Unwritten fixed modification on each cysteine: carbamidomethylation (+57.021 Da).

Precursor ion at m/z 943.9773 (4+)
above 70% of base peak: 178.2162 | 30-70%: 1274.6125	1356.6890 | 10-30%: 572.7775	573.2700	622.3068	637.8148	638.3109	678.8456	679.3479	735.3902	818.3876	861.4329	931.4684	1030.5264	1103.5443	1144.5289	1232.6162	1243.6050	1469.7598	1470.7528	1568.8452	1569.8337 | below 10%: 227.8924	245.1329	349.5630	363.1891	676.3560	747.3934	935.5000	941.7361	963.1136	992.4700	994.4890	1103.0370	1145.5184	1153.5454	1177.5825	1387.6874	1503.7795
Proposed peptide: MLAEDELRDAVLLVFANK[GG]QDLPNAMNAAEITDK, probability 90%
Mods: a diglycine remnant of ubiquitin on K18
Chemical formula: C162H266N44O55S2
Theoretical neutral mass: 3771.8812 Da
Precursor mass error: -0.3 ppm
Share of listed intensity explained: 59%
Backbone bonds with an ion: 13 of 32
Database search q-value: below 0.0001
Residues whose order the peaks leave open: M1-L2, A3-A10, F15-D20, P22-A24, A28-I30, T31-K33
Fragment annotation: 245.1329 b2 | 363.1891 y3 | 572.7775 b10^2+ | 622.3068 b11^2+ | 637.8148 y12^2+ | 638.3109 y12^2+ 13C | 676.3560 y6 | 678.8456 b12^2+ | 679.3479 b12^2+ 13C | 735.3902 b13^2+ | 747.3934 y7 | 861.4329 y8 | 992.4700 y9 | 1103.0370 y19^2+ | 1103.5443 y19^2+ 13C | 1144.5289 b10 | 1243.6050 b11 | 1274.6125 y12 | 1356.6890 b12 | 1387.6874 y13 | 1469.7598 b13 | 1470.7528 b13 13C | 1568.8452 b14

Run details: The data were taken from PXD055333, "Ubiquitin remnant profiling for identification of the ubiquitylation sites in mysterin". Derived from Homo sapiens. Sample conditions: strain: HEK293T; material: cells; genotype: mysterin RING finger and RZ finger mutant (H4014N/H4509A) overexpression; extract: K-ε-GG ubiquitin remnant peptide enrichment. The protease used was trypsin. Setup: Orbitrap Fusion Lumos, HCD.